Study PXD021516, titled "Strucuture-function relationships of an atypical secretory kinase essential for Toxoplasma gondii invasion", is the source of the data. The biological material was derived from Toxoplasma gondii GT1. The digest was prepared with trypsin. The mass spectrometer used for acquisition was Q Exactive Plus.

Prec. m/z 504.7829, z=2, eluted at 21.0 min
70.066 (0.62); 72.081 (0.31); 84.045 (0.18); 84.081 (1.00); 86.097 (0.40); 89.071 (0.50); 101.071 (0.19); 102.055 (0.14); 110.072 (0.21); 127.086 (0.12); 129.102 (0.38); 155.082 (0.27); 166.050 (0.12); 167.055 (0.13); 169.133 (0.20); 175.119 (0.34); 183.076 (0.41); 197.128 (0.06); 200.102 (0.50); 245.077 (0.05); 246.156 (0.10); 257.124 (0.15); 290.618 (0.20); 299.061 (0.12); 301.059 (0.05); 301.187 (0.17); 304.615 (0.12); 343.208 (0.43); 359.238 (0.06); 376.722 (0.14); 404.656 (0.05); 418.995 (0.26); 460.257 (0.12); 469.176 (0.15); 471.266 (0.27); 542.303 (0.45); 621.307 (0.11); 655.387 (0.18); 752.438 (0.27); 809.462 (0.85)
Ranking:
#1 AQGPLAQPAR (confidence 0.99)
Mods: none
Chemical formula: C43H73N15O13
Theoretical neutral mass: 1007.5512 Da
Precursor error: +0.0 ppm
Matched intensity: 57%
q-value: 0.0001
From protein: Transmembrane protein (TGGT1_289380, S7UQS3)
Organism: Toxoplasma gondii
Order not shown by the fragments: A1-Q2
Peaks accounted for: imm. P 70.066, imm. Q-NH3 84.045, imm. L/I 86.097, imm. Q 101.071, GP-CO internal 127.086, GP internal 155.082, y1 175.119, b2-NH3 183.076, b2 200.102, y2 246.156, b3 257.124, y3 343.208, y7++ 376.722, y4 471.266, y5 542.303, y6 655.387, y7 752.438, y8 809.462